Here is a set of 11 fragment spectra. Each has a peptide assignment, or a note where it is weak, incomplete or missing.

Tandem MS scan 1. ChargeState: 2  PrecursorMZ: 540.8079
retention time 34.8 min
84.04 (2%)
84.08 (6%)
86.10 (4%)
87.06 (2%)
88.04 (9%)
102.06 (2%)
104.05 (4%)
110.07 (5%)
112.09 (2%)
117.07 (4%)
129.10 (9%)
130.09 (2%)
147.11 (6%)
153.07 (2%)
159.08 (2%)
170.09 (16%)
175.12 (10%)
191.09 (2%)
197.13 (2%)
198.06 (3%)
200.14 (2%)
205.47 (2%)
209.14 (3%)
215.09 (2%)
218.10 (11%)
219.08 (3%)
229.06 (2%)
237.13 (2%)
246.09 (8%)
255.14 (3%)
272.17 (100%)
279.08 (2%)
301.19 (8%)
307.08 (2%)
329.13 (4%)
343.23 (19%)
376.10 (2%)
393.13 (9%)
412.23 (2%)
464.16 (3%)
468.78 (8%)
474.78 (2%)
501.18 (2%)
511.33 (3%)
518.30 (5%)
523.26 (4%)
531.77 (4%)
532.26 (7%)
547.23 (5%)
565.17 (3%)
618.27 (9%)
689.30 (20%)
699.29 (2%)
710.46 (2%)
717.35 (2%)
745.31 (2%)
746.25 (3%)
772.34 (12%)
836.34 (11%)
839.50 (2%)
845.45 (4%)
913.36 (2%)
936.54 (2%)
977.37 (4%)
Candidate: [Carbamidomethyl]-SPEAKPLPGK (confidence 0.40)
Measured neutral mass: 1079.601 Da
Peak annotations: 129.10 = y1-H2O | 468.78 = y9²⁺ | 301.19 = y3 | 147.11 = y1 | 84.08 = immonium K-NH3 | 86.10 = immonium L/I | 117.07 = a1 | 511.33 = y5 | 710.46 = y7 | 102.06 = immonium E | 130.09 = y1-NH3 | 839.50 = y8 | 936.54 = y9 | 84.04 = immonium E-H2O

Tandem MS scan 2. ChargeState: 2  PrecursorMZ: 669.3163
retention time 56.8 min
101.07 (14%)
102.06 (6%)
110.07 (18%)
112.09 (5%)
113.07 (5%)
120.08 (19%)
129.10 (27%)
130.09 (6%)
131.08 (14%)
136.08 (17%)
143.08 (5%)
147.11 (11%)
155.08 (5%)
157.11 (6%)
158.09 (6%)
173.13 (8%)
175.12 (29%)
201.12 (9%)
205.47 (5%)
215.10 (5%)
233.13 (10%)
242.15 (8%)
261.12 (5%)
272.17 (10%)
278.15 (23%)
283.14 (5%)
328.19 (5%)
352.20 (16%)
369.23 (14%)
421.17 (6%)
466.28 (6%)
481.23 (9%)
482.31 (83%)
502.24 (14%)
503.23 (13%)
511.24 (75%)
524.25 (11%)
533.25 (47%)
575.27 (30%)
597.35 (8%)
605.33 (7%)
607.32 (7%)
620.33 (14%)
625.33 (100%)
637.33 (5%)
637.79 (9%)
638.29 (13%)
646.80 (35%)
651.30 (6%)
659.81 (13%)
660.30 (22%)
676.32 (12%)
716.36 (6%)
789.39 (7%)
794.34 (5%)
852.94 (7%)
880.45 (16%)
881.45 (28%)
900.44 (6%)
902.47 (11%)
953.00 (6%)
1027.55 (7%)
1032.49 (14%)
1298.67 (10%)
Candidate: [Carbamidomethyl]-TFDQLTPDESK (confidence 0.65)
Measured neutral mass: 1336.618 Da
Peak annotations: 575.27 = y5 | 129.10 = y1-H2O | 278.15 = a2 | 660.30 = precursor-H2O²⁺ | 120.08 = immonium F | 131.08 = a1 | 1032.49 = y9 | 101.07 = immonium Q | 676.32 = y6 | 147.11 = y1 | 789.39 = y7 | 102.06 = immonium E | 130.09 = y1-NH3 | 900.44 = y8-NH3 | 421.17 = b3

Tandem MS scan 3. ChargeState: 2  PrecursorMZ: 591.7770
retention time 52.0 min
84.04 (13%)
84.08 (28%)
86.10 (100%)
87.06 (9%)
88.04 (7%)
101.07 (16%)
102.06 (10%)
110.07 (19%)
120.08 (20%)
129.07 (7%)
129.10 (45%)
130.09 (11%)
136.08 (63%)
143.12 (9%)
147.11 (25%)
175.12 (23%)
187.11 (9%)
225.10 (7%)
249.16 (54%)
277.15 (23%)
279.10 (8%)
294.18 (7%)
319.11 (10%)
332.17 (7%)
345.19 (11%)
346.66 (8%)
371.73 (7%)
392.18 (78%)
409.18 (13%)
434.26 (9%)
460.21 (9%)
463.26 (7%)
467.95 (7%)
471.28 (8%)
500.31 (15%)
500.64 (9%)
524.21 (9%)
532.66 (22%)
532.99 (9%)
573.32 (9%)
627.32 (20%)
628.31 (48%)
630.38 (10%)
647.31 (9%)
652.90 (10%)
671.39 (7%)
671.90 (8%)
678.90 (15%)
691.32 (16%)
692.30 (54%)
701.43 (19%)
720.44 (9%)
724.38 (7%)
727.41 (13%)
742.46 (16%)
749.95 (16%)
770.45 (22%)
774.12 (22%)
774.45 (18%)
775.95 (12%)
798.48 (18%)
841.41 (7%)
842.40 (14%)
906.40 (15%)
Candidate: LYDVPAN[Deamidated]SM[Oxidation]R (confidence 0.99)
Modified residues: deamidation on N7 and oxidation on M9
Bonds covered: 6 of 9
Protein: Mitotic checkpoint protein BUB3 (BUB3, O43684)
Measured neutral mass: 1181.539 Da
Order not shown by the fragments: L1-Y2, P5-A6, S8-M9
Peak annotations: 86.10 = immonium L/I | 392.18 = b3 | 136.08 = immonium Y | 249.16 = a2 | 692.30 = y6 | 628.31 = y6-CH4SO | 175.12 = y1 | 277.15 = b2 | 906.40 = y8 | 842.40 = y8-CH4SO | 409.18 = y3 | 345.19 = y3-CH4SO | 524.21 = y4 | 460.21 = y4-CH4SO | 346.66 = y6²⁺ | 88.04 = immonium D

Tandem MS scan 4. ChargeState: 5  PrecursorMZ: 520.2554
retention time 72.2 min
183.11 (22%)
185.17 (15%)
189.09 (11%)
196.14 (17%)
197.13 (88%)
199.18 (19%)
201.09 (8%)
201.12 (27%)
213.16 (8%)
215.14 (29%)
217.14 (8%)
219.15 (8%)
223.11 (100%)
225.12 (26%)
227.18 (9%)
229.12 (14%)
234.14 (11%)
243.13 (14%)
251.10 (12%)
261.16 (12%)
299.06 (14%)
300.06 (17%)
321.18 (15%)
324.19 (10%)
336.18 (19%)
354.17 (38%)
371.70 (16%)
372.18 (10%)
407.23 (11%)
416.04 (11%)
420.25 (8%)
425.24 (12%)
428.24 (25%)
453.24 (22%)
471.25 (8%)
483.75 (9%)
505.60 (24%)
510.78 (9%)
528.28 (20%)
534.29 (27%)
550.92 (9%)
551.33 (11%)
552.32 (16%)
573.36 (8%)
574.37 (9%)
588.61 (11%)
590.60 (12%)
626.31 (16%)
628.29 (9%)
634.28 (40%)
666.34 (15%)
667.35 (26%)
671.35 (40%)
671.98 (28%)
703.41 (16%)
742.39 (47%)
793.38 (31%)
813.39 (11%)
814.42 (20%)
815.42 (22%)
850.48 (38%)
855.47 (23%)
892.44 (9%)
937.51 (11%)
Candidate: ELEVLLM[Oxidation]CNKSYCAEIAHNVSSK (confidence 0.99)
Modified residues: oxidation on M7
Bonds covered: 13 of 22
Protein: Large ribosomal subunit protein eL32 (RPL32, P62910)
Measured neutral mass: 2596.241 Da
Order not shown by the fragments: E1-L2, M7-C13, A14-E15, S22-K23
Peak annotations: 742.39 = y7 | 671.35 = y6 | 634.28 = y17³⁺ | 354.17 = b3-H2O | 215.14 = a2 | 671.98 = y18³⁺ | 534.29 = y5 | 225.12 = b2-H2O | 428.24 = y8²⁺ | 855.47 = y8 | 453.24 = b4-H2O | 528.28 = y10²⁺ | 336.18 = y6²⁺ | 371.70 = y7²⁺ | 321.18 = y3 | 243.13 = b2 | 234.14 = y2 | 372.18 = b3 | 483.75 = y9-H2O²⁺ | 420.25 = y4 | 471.25 = b4

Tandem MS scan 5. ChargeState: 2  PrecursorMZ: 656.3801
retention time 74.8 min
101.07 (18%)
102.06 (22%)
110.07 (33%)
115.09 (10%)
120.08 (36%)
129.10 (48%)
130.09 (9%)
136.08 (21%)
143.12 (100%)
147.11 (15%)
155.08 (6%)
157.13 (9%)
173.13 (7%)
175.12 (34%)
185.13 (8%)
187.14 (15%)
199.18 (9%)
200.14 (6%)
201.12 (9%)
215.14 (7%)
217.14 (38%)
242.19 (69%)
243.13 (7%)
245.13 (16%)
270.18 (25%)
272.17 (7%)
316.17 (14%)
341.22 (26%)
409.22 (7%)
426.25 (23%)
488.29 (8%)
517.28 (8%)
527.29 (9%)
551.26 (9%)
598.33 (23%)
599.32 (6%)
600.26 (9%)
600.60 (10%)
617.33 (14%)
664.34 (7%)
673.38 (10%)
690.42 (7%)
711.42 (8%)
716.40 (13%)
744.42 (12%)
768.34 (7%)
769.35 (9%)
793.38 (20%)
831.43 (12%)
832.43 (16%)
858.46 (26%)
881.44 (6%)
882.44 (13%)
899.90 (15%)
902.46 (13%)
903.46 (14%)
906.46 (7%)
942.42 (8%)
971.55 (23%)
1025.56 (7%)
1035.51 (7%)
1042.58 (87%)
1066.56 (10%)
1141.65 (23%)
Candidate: [Carbamidomethyl]-IVALNAHTFLR (confidence 0.70)
Measured neutral mass: 1310.746 Da
Peak annotations: 143.12 = a1 | 1042.58 = y9 | 242.19 = a2 | 120.08 = immonium F | 175.12 = y1 | 110.07 = immonium H | 858.46 = y7 | 341.22 = b3 | 270.18 = b2 | 971.55 = y8 | 1141.65 = y10 | 744.42 = y6 | 673.38 = y5 | 157.13 = internal-AL-CO | 185.13 = internal-AL | 1025.56 = y9-NH3

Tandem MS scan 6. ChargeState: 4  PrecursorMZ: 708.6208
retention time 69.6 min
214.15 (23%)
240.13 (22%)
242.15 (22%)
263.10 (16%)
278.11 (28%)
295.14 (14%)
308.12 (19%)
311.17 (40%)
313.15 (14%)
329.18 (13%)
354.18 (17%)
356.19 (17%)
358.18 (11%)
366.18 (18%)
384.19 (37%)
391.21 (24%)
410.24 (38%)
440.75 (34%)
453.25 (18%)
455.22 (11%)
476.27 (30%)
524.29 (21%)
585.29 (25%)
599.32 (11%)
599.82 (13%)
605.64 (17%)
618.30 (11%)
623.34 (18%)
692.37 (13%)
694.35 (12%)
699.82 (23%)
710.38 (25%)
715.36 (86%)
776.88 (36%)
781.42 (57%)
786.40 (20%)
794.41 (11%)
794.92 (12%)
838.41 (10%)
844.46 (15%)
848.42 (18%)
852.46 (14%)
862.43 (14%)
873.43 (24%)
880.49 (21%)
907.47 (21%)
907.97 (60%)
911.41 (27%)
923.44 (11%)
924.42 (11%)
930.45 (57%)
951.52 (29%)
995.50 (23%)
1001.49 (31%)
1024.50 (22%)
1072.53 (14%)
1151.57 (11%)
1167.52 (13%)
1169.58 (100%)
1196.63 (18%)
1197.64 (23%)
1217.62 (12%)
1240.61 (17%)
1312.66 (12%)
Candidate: [Carbamidomethyl]-LASVPAGGAVAVSAAPGSAAPAAGSAPAAAEEK (confidence 0.75)
Measured neutral mass: 2830.454 Da
Peak annotations: 1169.58 = y13 | 715.36 = y7 | 781.42 = b9 | 930.45 = y10 | 311.17 = b3-H2O | 410.24 = b4-H2O | 384.19 = internal-PGSAA | 776.88 = y18²⁺ | 1001.49 = y11 | 951.52 = b11 | 710.38 = b8 | 585.29 = y13²⁺ | 873.43 = y9 | 214.15 = a2 | 240.13 = internal-AAP | 242.15 = b2 | 880.49 = b10 | 786.40 = y8 | 354.18 = internal-PAGGA | 1240.61 = y14 | 1072.53 = y12 | 313.15 = internal-APGS | 329.18 = b3 | 692.37 = b8-H2O | 1151.57 = y13-H2O | 455.22 = internal-PAAGSA | 358.18 = y7²⁺

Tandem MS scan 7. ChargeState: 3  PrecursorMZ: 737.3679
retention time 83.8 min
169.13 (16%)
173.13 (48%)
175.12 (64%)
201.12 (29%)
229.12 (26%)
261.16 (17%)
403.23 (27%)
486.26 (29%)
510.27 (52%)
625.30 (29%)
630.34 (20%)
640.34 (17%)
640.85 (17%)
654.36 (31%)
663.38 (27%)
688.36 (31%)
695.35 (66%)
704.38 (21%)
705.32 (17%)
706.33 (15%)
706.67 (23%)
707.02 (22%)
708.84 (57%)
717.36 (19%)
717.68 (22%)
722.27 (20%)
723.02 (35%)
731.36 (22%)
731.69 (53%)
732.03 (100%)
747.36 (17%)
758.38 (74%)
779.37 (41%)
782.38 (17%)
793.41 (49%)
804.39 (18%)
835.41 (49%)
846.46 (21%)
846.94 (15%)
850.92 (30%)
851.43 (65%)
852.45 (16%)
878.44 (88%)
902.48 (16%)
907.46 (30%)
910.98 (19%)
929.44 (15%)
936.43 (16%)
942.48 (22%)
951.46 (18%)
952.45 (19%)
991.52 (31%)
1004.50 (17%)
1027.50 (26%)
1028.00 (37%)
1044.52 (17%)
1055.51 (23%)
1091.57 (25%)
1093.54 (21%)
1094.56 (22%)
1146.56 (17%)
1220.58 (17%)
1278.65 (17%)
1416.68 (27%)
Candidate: RPTPQDSPIFLPVDDTSFR + a sodium ion in place of a proton (+21.982 Da) (site open) (confidence 0.35)
Measured neutral mass: 2209.082 Da
Peak annotations: 732.03 = precursor-NH3³⁺ isotope | 758.38 = y13²⁺ | 695.35 = b6 | 175.12 = y1 | 731.69 = precursor-NH3³⁺ | 510.27 = y4 | 793.41 = b14²⁺ | 1028.00 = y18²⁺ isotope | 850.92 = b15²⁺ | 625.30 = y5 | 1027.50 = y18²⁺ | 731.36 = precursor-H2O³⁺ | 782.38 = b7 | 936.43 = b17-NH3²⁺

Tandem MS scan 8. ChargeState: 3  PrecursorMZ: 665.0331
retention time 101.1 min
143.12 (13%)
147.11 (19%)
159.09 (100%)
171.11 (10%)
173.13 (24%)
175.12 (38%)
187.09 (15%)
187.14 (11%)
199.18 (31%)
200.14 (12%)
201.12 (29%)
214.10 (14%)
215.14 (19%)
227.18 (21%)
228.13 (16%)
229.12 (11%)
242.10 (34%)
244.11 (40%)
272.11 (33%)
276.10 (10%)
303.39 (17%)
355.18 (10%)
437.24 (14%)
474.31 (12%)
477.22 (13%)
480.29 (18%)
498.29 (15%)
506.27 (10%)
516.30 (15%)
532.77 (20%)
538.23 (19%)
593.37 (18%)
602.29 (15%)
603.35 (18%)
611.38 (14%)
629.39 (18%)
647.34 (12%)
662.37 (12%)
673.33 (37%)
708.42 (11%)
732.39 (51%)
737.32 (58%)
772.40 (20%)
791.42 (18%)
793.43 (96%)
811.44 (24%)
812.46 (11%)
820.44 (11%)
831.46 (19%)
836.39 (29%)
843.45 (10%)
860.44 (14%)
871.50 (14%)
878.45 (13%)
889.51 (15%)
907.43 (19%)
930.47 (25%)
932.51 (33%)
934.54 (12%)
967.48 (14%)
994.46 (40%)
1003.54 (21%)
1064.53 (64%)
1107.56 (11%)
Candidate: LSTLTLLWPC[Propionamide]PMTFVAK at M+1 (confidence 0.90)
Modified residues: propionamide on C10
Bonds covered: 6 of 16
Protein: ATP-dependent RNA helicase DHX30 (DHX30, Q7L2E3)
Measured neutral mass: 1992.077 Da (M+1 peak)
Order not shown by the fragments: L1-S2, T3-L6, L7-W8, P11-A16
Peak annotations: 159.09 = immonium W | 793.43 = y7 | 1064.53 = y9 | 201.12 = b2 | 173.13 = a2 | 532.77 = y9²⁺ | 147.11 = y1 | 629.39 = b6 | 498.29 = b5-H2O | 611.38 = b6-H2O | 967.48 = y8 | 200.14 = y2-H2O

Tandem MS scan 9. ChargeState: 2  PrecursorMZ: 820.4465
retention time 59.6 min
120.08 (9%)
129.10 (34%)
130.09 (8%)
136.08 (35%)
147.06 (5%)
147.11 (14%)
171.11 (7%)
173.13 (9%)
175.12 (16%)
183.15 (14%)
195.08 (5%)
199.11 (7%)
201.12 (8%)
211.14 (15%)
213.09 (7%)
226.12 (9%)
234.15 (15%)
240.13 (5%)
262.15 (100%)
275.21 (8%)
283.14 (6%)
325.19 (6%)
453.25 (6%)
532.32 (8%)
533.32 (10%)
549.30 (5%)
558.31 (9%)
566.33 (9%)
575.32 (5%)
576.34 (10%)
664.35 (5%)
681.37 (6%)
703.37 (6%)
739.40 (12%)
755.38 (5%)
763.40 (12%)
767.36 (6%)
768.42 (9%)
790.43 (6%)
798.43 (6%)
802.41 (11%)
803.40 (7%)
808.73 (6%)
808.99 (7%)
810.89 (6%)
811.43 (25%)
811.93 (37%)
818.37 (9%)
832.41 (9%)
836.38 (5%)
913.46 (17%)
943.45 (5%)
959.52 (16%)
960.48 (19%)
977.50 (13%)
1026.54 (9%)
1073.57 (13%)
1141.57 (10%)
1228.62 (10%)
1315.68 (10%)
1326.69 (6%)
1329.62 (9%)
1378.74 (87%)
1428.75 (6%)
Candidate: LPLNQIQEQQNVSK at M+1 (confidence 0.99)
Modified residues: none
Bonds covered: 10 of 13
Protein: Teashirt homolog 1 (TSHZ1, Q6ZSZ6)
Measured neutral mass: 1638.878 Da (M+1 peak)
Order not shown by the fragments: N4-Q5, Q10-V12
Peak annotations: 811.93 = precursor-NH3²⁺ isotope | 129.10 = y1-H2O | 811.43 = precursor-NH3²⁺ | 960.48 = y8 | 234.15 = y2 | 211.14 = b2 | 147.11 = y1 | 183.15 = a2 | 1073.57 = y9 | 763.40 = y13²⁺ | 1315.68 = y11 | 566.33 = b5 | 832.41 = y7 | 130.09 = y1-NH3 | 1428.75 = y12 | 453.25 = internal-PLNQ | 703.37 = y6 | 325.19 = internal-PLN | 549.30 = b5-NH3 | 575.32 = y5 | 943.45 = y8-NH3

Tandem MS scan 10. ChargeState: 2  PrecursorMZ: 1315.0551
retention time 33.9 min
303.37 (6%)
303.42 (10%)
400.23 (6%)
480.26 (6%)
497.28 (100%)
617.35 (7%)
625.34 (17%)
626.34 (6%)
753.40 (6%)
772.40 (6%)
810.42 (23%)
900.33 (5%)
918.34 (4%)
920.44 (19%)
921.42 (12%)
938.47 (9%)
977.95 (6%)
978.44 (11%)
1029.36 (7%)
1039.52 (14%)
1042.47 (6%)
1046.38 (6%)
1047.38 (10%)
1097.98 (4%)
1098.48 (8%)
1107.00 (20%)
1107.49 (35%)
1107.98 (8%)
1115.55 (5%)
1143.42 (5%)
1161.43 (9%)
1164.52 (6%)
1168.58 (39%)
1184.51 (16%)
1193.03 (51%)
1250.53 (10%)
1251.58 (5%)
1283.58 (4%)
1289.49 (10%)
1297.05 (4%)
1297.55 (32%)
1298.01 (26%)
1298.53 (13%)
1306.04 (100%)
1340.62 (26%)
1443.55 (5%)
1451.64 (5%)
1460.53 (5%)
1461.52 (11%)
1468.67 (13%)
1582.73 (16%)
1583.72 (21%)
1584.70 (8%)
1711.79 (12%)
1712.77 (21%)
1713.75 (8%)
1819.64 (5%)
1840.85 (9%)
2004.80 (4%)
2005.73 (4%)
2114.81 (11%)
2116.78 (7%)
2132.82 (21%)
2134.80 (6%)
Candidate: EDGN[Deamidated]EEDKENQGDETQGQQPPQR (confidence 0.95)
Modified residues: deamidation on N4
Bonds covered: 20 of 22
Protein: Y-box-binding protein 1 (YBX1, P67809)
Measured neutral mass: 2628.096 Da
Order not shown by the fragments: P21-R23
Peak annotations: 497.28 = y4 | 1306.04 = precursor-H2O²⁺ | 1193.03 = y21²⁺ | 1168.58 = y10 | 1107.49 = y19²⁺ isotope | 1340.62 = y12 | 810.42 = y7 | 2132.82 = b19 | 1107.00 = y19²⁺ | 920.44 = y16²⁺ | 625.34 = y5 | 1184.51 = y21-NH3²⁺ | 1582.73 = y14 | 1039.52 = y9 | 1468.67 = y13 | 1711.79 = y15 | 1461.52 = b13 | 2114.81 = b19-H2O | 1047.38 = b9 | 1289.49 = b11 | 1250.53 = y22²⁺ | 938.47 = y8 | 1161.43 = b10 | 1098.48 = y19-NH3²⁺ | 1029.36 = b9-H2O | 1164.52 = y20²⁺ | 480.26 = y4-NH3 | 400.23 = y3 | 1042.47 = y18²⁺ | 753.40 = y6 | 977.95 = y17²⁺ | 1143.42 = b10-H2O | 1819.64 = b16 | 1451.64 = y13-NH3 | 900.33 = b8-H2O | 918.34 = b8 | 1097.98 = y19-H2O²⁺ | 1283.58 = y11

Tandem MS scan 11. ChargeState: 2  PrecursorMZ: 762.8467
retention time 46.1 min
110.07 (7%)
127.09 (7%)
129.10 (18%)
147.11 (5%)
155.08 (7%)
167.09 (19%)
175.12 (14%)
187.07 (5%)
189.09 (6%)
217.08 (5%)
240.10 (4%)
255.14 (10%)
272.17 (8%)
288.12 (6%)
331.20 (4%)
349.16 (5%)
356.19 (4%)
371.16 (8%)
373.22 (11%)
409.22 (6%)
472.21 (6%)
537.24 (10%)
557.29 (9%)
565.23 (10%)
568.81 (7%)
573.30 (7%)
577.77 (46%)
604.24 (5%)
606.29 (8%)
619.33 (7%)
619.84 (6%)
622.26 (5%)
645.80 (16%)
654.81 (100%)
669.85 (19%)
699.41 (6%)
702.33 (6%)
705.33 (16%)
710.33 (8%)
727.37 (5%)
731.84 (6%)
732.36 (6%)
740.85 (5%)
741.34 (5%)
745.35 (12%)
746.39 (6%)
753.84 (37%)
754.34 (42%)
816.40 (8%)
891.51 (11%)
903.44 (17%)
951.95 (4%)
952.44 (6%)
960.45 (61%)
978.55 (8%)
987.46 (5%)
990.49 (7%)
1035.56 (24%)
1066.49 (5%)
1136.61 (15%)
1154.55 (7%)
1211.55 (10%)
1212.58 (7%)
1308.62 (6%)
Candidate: no reliable match
Measured neutral mass: 1523.679 Da

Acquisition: The sample was prepared from Homo sapiens. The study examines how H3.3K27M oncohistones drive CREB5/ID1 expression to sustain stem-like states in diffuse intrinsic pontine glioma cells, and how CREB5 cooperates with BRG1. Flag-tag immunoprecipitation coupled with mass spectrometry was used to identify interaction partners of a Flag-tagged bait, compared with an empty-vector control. The sample: material: anti-Flag immunoprecipitate from whole-cell lysate; extract: Flag affinity pull-down, SDS-PAGE gel bands. Peptides were generated by digestion with trypsin. These are HCD spectra acquired on Q Exactive HF.